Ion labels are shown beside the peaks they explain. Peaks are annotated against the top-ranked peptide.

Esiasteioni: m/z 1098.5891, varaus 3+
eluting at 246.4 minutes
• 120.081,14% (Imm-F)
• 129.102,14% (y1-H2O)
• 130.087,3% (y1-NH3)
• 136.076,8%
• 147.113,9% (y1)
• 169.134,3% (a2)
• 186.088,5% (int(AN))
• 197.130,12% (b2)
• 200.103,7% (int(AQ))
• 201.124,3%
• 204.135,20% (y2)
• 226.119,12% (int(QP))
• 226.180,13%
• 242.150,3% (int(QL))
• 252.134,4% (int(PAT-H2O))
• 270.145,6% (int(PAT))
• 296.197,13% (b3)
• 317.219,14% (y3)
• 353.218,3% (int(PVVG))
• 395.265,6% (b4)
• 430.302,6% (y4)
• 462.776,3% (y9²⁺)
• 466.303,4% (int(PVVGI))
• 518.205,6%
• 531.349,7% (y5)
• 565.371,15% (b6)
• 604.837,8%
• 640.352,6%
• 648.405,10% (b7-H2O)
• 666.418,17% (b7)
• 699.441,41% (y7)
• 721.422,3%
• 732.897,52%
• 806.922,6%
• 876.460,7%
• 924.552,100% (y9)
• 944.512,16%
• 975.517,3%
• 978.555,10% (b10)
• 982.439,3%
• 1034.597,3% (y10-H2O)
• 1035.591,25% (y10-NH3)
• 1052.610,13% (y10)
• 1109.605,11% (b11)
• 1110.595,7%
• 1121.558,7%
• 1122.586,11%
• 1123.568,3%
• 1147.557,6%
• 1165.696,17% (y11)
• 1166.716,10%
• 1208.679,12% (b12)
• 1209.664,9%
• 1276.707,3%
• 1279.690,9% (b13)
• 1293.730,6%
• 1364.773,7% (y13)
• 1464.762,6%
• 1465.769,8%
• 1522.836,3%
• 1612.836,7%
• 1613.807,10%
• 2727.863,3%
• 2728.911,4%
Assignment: VPVVGITPSQMVANAFC(cam)SAAQLQPQPATLLGK - almost certain, 99%
Elemental formula: C146H241N39O43S2; Monoisotopic mass: 3292.7312 Da; Bond coverage: 19 of 31; Measured neutral mass: 3292.745 Da

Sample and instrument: The sample was taken from Homo sapiens. The sample: material: cell line; strain: IOSE7576. The proteins had been digested by trypsin. Fragmentation by HCD.